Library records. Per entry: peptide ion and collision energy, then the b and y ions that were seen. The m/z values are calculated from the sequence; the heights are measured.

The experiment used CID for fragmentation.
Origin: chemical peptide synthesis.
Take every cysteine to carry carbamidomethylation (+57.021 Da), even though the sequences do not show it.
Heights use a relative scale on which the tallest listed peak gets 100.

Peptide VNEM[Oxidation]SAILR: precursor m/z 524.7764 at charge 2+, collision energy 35
175.119	17 [y1]
214.119	29 [b2]
288.203	75 [y2]
343.161	17 [b3]
401.287	42 [y3]
418.221	29 [y7++]
472.324	25 [y4]
475.242	88 [y8++]
490.197	17 [b4]
559.356	62 [y5]
648.266	12 [b6]
706.392	54 [y6]
761.350	25 [b7]
835.434	100 [y7]
874.434	8 [b8]
949.477	8 [y8]

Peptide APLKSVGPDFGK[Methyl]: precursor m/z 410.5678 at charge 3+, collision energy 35
169.097	10 [b2]
289.153	26 [y5++]
317.663	19 [y6++]
327.203	2 [b7++]
365.218	12 [y3]
375.729	2 [b8++]
433.243	12 [b9++]
474.761	17 [y9++]
480.245	10 [y4]
531.303	100 [y10++]
577.298	7 [y5]
579.830	43 [y11++]
596.377	7 [b6]
634.320	10 [y6]
653.398	10 [b7]
820.420	5 [y8]

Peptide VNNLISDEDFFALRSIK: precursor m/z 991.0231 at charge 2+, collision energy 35
328.162	6 [b3]
347.229	3 [y3]
441.246	14 [b4]
503.330	11 [y4]
554.330	11 [b5]
613.332	2 [y10++]
616.414	10 [y5]
641.362	2 [b6]
670.846	2 [y11++]
687.451	18 [y6]
714.362	5 [y12++]
756.389	6 [b7]
770.904	9 [y13++]
817.912	3 [b14++]
827.446	13 [y14++]
834.520	16 [y7]
861.428	3 [b15++]
884.467	27 [y15++]
885.431	5 [b8]
917.970	3 [b16++]
941.489	9 [y16++]
981.588	71 [y8]
1000.458	2 [b9]
1096.615	19 [y9]
1147.527	4 [b10]
1225.658	55 [y10]
1294.595	3 [b11]
1340.684	24 [y11]
1365.632	2 [b12]
1427.717	100 [y12]
1478.716	2 [b13]
1540.801	37 [y13]
1634.817	7 [b14]
1653.885	4 [y14]
1721.849	4 [b15]
1767.928	2 [y15]
1834.933	7 [b16]

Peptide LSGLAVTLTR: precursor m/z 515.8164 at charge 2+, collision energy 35
175.119	2 [y1]
201.123	11 [b2]
258.145	14 [b3]
276.167	16 [y2]
371.229	26 [b4]
389.251	19 [y3]
415.758	6 [y8++]
442.266	35 [b5]
459.274	3 [y9++]
490.298	65 [y4]
541.334	27 [b6]
589.367	78 [y5]
642.382	8 [b7]
660.404	100 [y6]
755.466	8 [b8]
773.488	6 [y7]
830.509	44 [y8]
856.514	2 [b9]
917.541	9 [y9]

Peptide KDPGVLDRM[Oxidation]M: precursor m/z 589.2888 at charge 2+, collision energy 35
244.129	17 [b2]
297.094	1 [y2]
341.182	3 [b3]
453.195	9 [y3]
467.728	42 [y8++]
497.272	8 [b5]
514.763	1 [b9++]
525.241	13 [y9++]
568.222	17 [y4]
610.356	2 [b6]
681.306	30 [y5]
725.383	5 [b7]
780.374	5 [y6]
837.396	8 [y7]
881.484	1 [b8]
934.448	100 [y8]
1049.475	14 [y9]

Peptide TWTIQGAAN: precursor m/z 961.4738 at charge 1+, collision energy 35
288.134	7 [b2]
389.182	8 [b3]
460.215	30 [y5]
502.266	3 [b4]
573.299	14 [y6]
630.325	34 [b5]
674.347	42 [y7]
687.346	4 [b6]
758.383	49 [b7]
829.420	100 [b8]
860.426	3 [y8]

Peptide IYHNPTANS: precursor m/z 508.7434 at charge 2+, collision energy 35
220.093	35 [y2]
291.130	5 [y3]
414.214	20 [b3]
452.201	5 [y8++]
456.222	90 [b8++]
489.230	45 [y5]
528.257	25 [b4]
603.273	15 [y6]
726.357	35 [b6]
740.332	5 [y7]
797.394	100 [b7]
911.437	10 [b8]

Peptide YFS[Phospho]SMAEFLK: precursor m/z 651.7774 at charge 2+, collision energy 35
260.197	7 [y2]
311.139	62 [b2]
369.696	2 [y6++]
407.265	31 [y3]
478.137	19 [b3]
496.712	6 [y8++]
536.308	29 [y4]
565.169	5 [b4]
570.246	20 [y9++]
607.345	53 [y5]
696.210	3 [b5]
738.385	23 [y6]
767.247	2 [b6]
825.417	35 [y7]
896.290	6 [b7]
992.416	100 [y8]
1043.358	5 [b8]
1139.484	6 [y9]
1156.442	4 [b9]

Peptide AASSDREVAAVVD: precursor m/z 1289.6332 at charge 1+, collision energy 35
588.274	6 [b6]
717.316	6 [b7]
816.385	10 [b8]
858.468	93 [y8]
887.422	11 [b9]
958.459	15 [b10]
973.495	4 [y9]
1057.527	50 [b11]
1060.527	8 [y10]
1147.559	16 [y11]
1156.596	100 [b12]
1218.596	3 [y12]

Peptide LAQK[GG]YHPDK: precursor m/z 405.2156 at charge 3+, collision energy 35
147.113	4 [y1]
180.100	1 [y3++]
185.128	25 [b2]
248.629	3 [y4++]
262.140	1 [y2]
313.187	19 [b3]
330.161	8 [y5++]
359.193	30 [y3]
428.227	9 [b6++]
451.230	19 [y6++]
476.754	8 [b7++]
496.251	9 [y4]
515.259	100 [y7++]
534.267	24 [b8++]
550.778	78 [y8++]
555.325	4 [b4]
659.315	2 [y5]
901.453	1 [y6]

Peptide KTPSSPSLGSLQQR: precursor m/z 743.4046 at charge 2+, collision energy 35
230.150	2 [b2]
303.178	1 [y2]
431.236	3 [y3]
471.748	2 [b10++]
493.275	5 [y9++]
501.267	2 [b5]
528.290	12 [b11++]
536.791	7 [y10++]
544.320	4 [y4]
628.833	100 [y12++]
631.352	4 [y5]
679.357	39 [y13++]
685.352	1 [b7]
688.374	18 [y6]
798.436	2 [b8]
801.458	4 [y7]
888.490	3 [y8]
942.489	1 [b10]
985.543	49 [y9]
1055.573	1 [b11]
1072.575	12 [y10]
1159.607	5 [y11]
1256.659	45 [y12]
1311.690	3 [b13]
1357.707	4 [y13]

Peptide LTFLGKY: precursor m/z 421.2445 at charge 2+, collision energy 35
182.081	19 [y1]
215.139	39 [b2]
314.179	9 [y5++]
362.207	5 [b3]
367.198	28 [y3]
475.292	13 [b4]
480.282	18 [y4]
532.313	4 [b5]
627.350	100 [y5]
660.408	13 [b6]
728.398	7 [y6]

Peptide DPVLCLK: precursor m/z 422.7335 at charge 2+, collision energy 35
147.113	7 [y1]
213.087	17 [b2]
260.197	4 [y2]
312.155	37 [b3]
316.694	18 [y5++]
365.220	41 [y6++]
533.312	100 [y4]
585.270	3 [b5]
632.380	59 [y5]
698.354	6 [b6]